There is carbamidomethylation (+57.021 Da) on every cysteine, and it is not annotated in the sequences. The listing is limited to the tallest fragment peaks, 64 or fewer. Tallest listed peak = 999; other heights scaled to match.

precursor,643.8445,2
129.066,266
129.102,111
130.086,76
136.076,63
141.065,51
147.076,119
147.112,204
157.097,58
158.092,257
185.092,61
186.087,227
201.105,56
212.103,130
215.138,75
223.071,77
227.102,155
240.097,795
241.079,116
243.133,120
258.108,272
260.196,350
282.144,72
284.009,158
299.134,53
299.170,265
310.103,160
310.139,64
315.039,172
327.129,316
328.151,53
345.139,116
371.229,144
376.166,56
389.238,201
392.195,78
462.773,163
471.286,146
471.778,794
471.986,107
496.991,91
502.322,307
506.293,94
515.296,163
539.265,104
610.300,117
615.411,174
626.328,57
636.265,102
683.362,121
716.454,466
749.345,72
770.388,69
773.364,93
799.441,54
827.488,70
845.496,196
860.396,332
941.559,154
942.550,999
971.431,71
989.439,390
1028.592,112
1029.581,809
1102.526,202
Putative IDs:
1. EQSPQ[Deamidated]TLLELK (confidence 0.99)
Formula: C56H95N13O21; Monoisotopic mass: 1285.6765 Da; Cleavages seen: 9 of 10; Source protein: Protein phosphatase 1 regulatory inhibitor subunit 16B (PPP1R16B, Q96T49); Residues: 474-484; Precursor neutral mass: 1285.674 Da
Annotation: [(129.102, "y1-H2O"), (130.086, "y1-NH3"), (147.112, "y1"), (157.097, "internal-SP-CO"), (185.092, "internal-SP"), (215.138, "internal-TL"), (227.102, "internal-PQ[Deamidated]"), (240.097, "b2-H2O"), (241.079, "b2-NH3"), (243.133, "internal-LE"), (258.108, "b2"), (260.196, "y2"), (310.139, "internal-PQ[Deamidated]T-H2O"), (327.129, "b3-H2O"), (328.151, "internal-PQ[Deamidated]T"), (345.139, "b3"), (371.229, "y3-H2O"), (389.238, "y3"), (462.773, "y8-H2O^2"), (471.778, "y8^2"), (502.322, "y4"), (506.293, "y9-H2O^2"), (515.296, "y9^2"), (615.411, "y5"), (683.362, "internal-PQ[Deamidated]TLLE"), (716.454, "y6"), (827.488, "y7-H2O"), (845.496, "y7"), (942.550, "y8"), (1029.581, "y9")]

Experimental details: The specimen is from Homo sapiens. The proteins underwent trypsin digestion. Fragmentation type: HCD.